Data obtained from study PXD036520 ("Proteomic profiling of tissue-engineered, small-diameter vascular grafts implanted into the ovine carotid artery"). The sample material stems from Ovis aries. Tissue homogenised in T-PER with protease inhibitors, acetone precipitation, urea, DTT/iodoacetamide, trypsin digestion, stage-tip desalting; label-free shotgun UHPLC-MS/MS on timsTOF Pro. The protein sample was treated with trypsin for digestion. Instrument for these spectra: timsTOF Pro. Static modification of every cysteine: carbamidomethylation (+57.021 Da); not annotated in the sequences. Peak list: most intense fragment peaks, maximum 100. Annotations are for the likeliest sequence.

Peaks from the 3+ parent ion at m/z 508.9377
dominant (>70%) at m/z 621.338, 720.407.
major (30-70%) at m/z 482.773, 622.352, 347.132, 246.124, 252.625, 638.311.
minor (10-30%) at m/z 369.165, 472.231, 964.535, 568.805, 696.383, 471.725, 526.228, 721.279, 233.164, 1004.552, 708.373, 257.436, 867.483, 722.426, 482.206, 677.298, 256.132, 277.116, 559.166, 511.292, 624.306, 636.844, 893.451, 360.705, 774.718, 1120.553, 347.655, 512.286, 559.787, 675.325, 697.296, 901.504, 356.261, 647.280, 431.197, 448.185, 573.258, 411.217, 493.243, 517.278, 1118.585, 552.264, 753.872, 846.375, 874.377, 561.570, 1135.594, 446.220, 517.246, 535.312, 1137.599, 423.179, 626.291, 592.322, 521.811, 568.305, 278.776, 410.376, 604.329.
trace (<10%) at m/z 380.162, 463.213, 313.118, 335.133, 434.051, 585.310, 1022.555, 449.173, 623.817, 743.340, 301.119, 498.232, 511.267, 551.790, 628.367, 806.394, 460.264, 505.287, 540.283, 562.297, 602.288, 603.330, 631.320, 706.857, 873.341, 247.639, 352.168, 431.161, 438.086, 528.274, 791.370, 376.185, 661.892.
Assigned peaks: y(5) at 621.338 | y(6) +V at 720.407 | y(6)^2+ at 360.705 | y(7) +F at 867.483 | y(8) +P at 964.535 | y(8)^2+ at 482.773 | y(10) +NG at 1135.594 | y(10)^2+ at 568.305 | y(4)-NH3 at 517.278 | y(5)-H2O at 603.330 | y(10)-NH3 at 1118.585 | y(10)-NH3^2+ at 559.787 | y(11)-H2O^2+ at 623.817 | y(11)-NH3^2+ at 624.306 | a(2) at 233.164 | internal FENG at 448.185
Assignment: IFENGPFVSCVKK
Reliability: 0.90
Chemical formula: C70H109N17O19S
Monoisotopic mass: 1523.7806 Da
Precursor error: +7.0 ppm
Neutral mass: 1523.791 Da
Residues whose order the peaks leave open: I1-E3, N4-G5, S9-K13